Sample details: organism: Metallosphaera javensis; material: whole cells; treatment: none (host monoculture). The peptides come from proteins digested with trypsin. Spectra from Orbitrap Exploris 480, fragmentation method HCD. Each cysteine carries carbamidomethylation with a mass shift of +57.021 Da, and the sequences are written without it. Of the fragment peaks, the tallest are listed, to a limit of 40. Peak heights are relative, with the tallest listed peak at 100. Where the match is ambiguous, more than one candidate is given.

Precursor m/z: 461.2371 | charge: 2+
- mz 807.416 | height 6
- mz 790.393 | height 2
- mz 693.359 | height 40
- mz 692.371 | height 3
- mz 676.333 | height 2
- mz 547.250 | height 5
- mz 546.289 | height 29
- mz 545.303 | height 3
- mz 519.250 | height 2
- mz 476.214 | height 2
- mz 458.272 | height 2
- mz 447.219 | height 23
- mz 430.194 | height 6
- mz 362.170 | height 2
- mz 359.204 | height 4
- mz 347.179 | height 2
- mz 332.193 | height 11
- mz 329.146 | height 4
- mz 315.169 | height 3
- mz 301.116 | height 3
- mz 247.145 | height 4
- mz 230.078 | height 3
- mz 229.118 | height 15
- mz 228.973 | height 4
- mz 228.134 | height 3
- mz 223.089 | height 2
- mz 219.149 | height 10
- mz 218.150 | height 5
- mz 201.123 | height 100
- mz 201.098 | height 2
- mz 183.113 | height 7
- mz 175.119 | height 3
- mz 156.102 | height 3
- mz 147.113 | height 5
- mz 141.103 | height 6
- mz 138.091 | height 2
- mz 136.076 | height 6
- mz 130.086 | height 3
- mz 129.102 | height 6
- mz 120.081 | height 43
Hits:
1. DLFVDNAK | 0.99
PTMs: none
Chemical formula: C41H64N10O14
Theoretical neutral mass: 920.4603 Da
Share of listed intensity explained: 83%
Bonds covered: 6 of 7
What each peak is: 147.113 -> y(1) | 218.150 -> y(2) | 332.193 -> y(3) | 447.219 -> y(4) | 546.289 -> y(5) | 693.359 -> y(6) | 347.179 -> y(6)^2 | 229.118 -> b(2) | 129.102 -> y(1)-H2O | 130.086 -> y(1)-NH3 | 315.169 -> y(3)-NH3 | 430.194 -> y(4)-NH3 | 676.333 -> y(6)-NH3 | 201.123 -> a(2) | 219.149 -> internal-FV-CO | 230.078 -> internal-DN | 247.145 -> internal-FV | 301.116 -> internal-DNA | 329.146 -> internal-VDN | 362.170 -> internal-FVD | 476.214 -> internal-FVDN | 120.081 -> Imm-F